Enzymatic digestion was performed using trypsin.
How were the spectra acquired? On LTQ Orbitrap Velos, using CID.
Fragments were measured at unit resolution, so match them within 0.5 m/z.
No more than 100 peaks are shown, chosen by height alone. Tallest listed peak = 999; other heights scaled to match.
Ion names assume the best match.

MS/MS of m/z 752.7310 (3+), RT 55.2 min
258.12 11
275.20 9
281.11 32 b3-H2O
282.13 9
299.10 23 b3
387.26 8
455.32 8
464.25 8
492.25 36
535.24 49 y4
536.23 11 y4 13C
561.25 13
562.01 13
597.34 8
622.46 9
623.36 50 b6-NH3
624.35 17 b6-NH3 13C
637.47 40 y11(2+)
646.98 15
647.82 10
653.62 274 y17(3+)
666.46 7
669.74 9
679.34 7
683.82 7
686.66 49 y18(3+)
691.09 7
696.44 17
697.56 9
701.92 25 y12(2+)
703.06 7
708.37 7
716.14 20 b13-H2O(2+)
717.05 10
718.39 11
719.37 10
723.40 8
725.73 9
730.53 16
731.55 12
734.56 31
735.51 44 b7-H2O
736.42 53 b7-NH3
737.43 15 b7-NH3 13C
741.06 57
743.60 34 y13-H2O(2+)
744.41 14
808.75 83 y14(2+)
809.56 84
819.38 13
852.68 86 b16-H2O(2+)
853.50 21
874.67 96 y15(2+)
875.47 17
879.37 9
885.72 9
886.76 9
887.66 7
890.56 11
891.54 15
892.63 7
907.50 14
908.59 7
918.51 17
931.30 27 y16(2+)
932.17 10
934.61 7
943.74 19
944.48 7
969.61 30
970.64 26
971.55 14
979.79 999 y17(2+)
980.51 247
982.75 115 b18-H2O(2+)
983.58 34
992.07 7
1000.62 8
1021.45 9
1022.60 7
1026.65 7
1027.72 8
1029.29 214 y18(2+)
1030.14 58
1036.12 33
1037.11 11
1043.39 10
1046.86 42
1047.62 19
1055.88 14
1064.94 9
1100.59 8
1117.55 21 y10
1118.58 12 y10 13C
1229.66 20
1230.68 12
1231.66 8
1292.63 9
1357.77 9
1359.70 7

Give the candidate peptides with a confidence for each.
QAVPLMITERPLVGTDMEQK (secure)

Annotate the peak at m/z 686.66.
The peak at m/z 686.66 belongs to y18(3+), i.e. the last 18 residues (VPLMITERPLVGTDMEQK), charge 3+.

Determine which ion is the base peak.
Ion y17(2+) is the peak at m/z 979.79: the last 17 residues (PLMITERPLVGTDMEQK), charge 2+.

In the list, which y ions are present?
y4, y10, y11, y12, y14, y15, y16, y17 and y18.